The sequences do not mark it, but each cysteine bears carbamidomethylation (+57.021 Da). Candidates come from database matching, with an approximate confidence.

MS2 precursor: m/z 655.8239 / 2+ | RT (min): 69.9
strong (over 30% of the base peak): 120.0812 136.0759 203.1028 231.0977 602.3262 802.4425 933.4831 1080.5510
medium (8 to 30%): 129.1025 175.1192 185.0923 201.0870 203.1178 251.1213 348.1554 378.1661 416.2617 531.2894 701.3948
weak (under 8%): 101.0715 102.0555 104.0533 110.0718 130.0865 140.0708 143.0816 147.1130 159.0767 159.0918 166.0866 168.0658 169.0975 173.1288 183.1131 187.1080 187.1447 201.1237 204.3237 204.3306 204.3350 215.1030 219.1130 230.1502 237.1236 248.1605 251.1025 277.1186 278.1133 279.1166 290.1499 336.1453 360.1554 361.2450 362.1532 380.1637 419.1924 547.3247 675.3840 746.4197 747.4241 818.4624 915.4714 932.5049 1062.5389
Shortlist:
#1 TEFMTVADQLR, probability 99%
PTMs: none
Formula: C56H91N15O19S
Theoretical neutral mass: 1309.6336 Da
Bond coverage: 8 of 10
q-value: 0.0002
Observed mass: 1309.633 Da
Residues whose order the peaks leave open: T1-E2, Q9-L10
Annotation: 101.07 immonium Q; 102.06 immonium E; 104.05 immonium M; 120.08 immonium F; 173.13 int. TV-CO; 175.12 y1; 183.11 int. TV-H2O; 201.12 int. TV; 203.10 a2; 231.10 b2; 251.12 int. FM-CO; 277.12 int. EF; 279.12 int. FM; 360.16 b3-H2O; 362.15 int. FMT-H2O; 378.17 b3; 380.16 int. FMT; 416.26 y3; 531.29 y4; 602.33 y5; 701.39 y6; 802.44 y7; 915.47 y8-H2O; 933.48 y8; 1062.54 y9-H2O; 1080.55 y9
Likely interfering peptide: VDYNAAQWLTK/2 at m/z 654.83, with 147.11 y1; 215.10 b2; 248.16 y2; 361.25 y3; 547.32 y4; 675.38 y5; 746.42 y6

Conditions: Protein cleavage by trypsin. Acquisition was done on Q Exactive.